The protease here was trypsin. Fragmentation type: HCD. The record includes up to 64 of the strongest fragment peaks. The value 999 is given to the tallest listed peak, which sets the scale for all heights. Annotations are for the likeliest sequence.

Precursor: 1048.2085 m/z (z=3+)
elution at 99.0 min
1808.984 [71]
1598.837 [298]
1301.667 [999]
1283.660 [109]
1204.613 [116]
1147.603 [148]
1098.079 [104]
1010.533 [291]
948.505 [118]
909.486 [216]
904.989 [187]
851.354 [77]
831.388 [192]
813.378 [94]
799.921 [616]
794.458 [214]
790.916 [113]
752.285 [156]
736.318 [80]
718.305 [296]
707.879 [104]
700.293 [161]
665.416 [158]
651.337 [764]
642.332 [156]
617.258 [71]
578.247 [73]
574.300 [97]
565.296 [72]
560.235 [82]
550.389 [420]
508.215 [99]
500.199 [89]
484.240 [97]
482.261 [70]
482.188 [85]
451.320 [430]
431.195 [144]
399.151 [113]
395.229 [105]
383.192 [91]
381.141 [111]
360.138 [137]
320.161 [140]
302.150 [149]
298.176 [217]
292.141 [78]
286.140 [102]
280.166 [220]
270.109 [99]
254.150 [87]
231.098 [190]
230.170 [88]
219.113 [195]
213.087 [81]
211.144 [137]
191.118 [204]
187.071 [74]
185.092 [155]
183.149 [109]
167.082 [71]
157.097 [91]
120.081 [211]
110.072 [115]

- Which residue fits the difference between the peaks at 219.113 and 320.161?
  Measured gap 101.048 versus residue mass 101.048: a match to threonine (T).

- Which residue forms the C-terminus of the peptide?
  It is lysine (K).

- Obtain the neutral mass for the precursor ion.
  Neutral mass: 3141.604 Da; formula: (m/z − 1.00728) × 3.

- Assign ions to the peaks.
  - 110.072: imm H
- 120.081: imm F
- 157.097: VG internal
- 167.082: SP-18 internal
- 183.149: PL-28 internal
- 185.092: SP internal
- 187.071: EG internal
- 191.118: a2
- 211.144: PL internal
- 213.087: TE-18 internal
- 219.113: b2
- 231.098: TE internal
- 280.166: ISP-18 internal
- 286.140: VGE internal
- 292.141: PGH internal
- 298.176: ISP internal
- 302.150: b3-18
- 320.161: b3
- 360.138: TEE internal
- 395.229: SPLP internal
- 431.195: b4-18
- 451.320: y1
- 508.215: PGHTD internal
- 550.389: y2
- 560.235: b5-18
- 565.296: y7-18^2
- 574.300: y7^2
- 578.247: b5
- 617.258: b6-18
- 642.332: y9-18^2
- 651.337: y9^2
- 665.416: y3
- 707.879: y10^2
- 718.305: b7-18
- 736.318: b7
- 790.916: y12-18^2
- 794.458: y4
- 799.921: y12^2
- 831.388: b8-18
- 904.989: y14^2
- 909.486: y5
- 948.505: y15^2
- 1010.533: y6
- 1098.079: y18^2
- 1147.603: y7
- 1204.613: y8
- 1283.660: y9-18
- 1301.667: y9
- 1598.837: y12
- 1808.984: y14

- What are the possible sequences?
  AFTEEGTIVGEISPLPSLPGHTDEDVK(+304.21)
Chance of being right: 99%
Could also be: -

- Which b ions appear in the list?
  b2, b3, b5 and b7.

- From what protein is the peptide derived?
  Non-structural protein 1 (NS1, A0A678Z5R2, Influenza A), residues 149 to 175.

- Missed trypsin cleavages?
  The peptide contains none.